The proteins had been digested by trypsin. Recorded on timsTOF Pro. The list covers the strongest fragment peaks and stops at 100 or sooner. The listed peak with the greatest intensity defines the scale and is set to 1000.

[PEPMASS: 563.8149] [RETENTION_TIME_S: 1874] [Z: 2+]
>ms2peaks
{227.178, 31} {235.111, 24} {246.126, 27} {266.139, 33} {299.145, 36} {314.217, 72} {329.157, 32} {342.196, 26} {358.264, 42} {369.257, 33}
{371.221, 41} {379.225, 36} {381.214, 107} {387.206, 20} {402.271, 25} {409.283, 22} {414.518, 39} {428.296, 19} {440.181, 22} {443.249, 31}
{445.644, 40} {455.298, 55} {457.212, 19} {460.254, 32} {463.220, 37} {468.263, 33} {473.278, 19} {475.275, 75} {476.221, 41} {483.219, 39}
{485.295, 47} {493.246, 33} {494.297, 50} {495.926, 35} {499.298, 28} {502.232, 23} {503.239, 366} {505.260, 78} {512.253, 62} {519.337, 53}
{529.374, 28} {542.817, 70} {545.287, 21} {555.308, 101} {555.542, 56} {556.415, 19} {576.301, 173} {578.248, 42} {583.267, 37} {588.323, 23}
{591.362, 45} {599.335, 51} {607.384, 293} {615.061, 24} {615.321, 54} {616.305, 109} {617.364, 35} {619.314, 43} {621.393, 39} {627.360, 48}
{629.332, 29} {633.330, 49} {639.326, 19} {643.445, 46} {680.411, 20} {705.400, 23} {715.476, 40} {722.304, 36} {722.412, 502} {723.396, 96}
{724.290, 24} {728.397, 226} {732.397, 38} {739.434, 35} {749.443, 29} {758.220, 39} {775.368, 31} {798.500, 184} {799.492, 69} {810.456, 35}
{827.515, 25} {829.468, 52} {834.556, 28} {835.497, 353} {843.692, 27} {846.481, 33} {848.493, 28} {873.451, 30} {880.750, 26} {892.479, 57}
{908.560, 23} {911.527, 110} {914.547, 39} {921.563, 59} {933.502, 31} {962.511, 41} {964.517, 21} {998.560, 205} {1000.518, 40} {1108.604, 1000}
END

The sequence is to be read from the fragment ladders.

The neutral mass is 1125.615 Da for the 2+ precursor at m/z 563.8149.

y-ion series, C-terminus onward, starting at 19.018 (water plus a proton):
y 381.214: +362.196 = an unassigned stretch
y 494.297: +113.083 = L/I
y 607.384: +113.087 = L/I
y 722.412: +115.028 = D
y 835.497: +113.085 = L/I
y 998.560: +163.063 = Y
Subtract the last y ion from the whole peptide (MH+): 128.06 = Q

Together the steps give QYLDLL{362.196}, with each open stretch written as its mass. Each L may be isoleucine.

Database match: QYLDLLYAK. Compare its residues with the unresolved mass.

YAK accounts for the 362.196 gap (calc. 362.195).
Whole peptide: calculated 1125.607 Da, measured 1125.615.

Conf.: 0.99
Peak assignments: y6 = 722.412, y7 = 835.497, y5 = 607.384, b6-H2O = 728.397, y8 = 998.560, b5-NH3 = 616.305, y3 = 381.214, b5-H2O = 615.321, y4 = 494.297, b5 = 633.330, b8-H2O = 962.511, b4-H2O = 502.232, b3-H2O = 387.206